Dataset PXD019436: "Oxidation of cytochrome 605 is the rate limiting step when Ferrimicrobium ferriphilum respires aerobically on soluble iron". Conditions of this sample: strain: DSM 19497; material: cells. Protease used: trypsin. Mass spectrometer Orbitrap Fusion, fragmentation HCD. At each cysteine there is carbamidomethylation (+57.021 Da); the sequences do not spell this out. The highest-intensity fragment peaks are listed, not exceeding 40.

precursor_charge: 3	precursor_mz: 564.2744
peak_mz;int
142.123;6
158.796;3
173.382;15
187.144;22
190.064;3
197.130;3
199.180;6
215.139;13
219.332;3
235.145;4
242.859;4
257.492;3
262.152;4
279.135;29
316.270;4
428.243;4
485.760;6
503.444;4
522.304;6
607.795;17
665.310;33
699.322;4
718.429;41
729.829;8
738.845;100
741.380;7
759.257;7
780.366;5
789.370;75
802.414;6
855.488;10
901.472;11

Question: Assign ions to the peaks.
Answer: 262.15 is y(2) +SR, 522.30 is y(4) +LF, 718.43 is y(6) +PV, 855.49 is y(7) +H, 428.24 is y(7)++, 485.76 is y(8)++ +D, 607.80 is y(10)++ +DE, 665.31 is y(11)++ +D, 738.85 is y(12)++ +F, 789.37 is y(13)++ +T, 215.14 is b(2) +IT, 780.37 is y(13)-H2O++, 197.13 is b(2)-H2O, 187.14 is a(2)

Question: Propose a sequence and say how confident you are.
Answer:
#1 ITFDDEDHPVLFSR 99%

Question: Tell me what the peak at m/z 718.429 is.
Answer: For m/z 718.429, the assignment is y(6): the last 6 residues (PVLFSR), charge 1+.

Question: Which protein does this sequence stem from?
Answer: HTH-type transcriptional repressor YvoA (yvoA, A0A0D8FV31), residues 167 to 180.